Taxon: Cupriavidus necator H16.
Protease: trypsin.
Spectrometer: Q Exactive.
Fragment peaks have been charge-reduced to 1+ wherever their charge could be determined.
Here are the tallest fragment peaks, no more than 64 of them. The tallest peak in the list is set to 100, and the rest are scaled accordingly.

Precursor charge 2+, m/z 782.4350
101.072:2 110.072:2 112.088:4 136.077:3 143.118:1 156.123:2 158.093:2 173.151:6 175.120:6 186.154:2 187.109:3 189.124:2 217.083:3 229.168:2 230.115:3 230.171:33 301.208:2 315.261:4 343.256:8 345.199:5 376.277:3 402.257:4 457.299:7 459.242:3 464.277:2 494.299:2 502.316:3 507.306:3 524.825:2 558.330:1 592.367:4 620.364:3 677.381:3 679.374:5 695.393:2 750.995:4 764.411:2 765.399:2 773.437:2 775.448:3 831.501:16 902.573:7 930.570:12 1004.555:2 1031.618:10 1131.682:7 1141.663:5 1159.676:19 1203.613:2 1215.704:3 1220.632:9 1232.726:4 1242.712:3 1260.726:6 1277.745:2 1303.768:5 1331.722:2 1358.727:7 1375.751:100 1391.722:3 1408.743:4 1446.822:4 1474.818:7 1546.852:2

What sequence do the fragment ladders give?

The neutral mass calculated from the precursor m/z 782.4350 and charge 2+ is 1562.855 Da.

For the b series, read from the N-terminus and start from a proton (1.007):
b1 345.199: +344.192 = D with the terminal +229.16
b3 831.501: +486.302 = maybe E + K(+229.16); order not shown
b4 930.570: +99.069 = V
b5 1031.618: +101.048 = T
b6 1159.676: +128.058 = Q
b7 1260.726: +101.050 = T
b8 1375.751: +115.025 = D
b9 1474.818: +99.067 = V
How far from the last b ion to MH+ minus water? 71.03 = A

Combined: [TMT6plex]-D(486.302 Da)VTQTDVA. These steps give only the mass of each gap.

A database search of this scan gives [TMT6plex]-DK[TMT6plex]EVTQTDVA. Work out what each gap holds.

486.302 Da is K[TMT6plex]E, whose residues add up to 486.300.
The whole peptide comes to 1562.856 Da, against 1562.855 measured.

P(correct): 99%
Assigned peaks: {"y2": 189.12, "b1": 345.20, "b3": 831.50, "b4": 930.57, "b5": 1031.62, "b6": 1159.68, "b7": 1260.73, "b8": 1375.75, "b9": 1474.82, "b5-H2O++": 507.31, "b6-H2O": 1141.66, "b7-H2O": 1242.71, "b8-NH3": 1358.73, "b8-H2O++": 679.37, "a4": 902.57, "a6": 1131.68, "a7": 1232.73, "a9": 1446.82, "p-H2O++": 773.44, "int(TD)": 217.08, "int(TQ)": 230.12, "imm Q": 101.07, "intact tag": 230.17}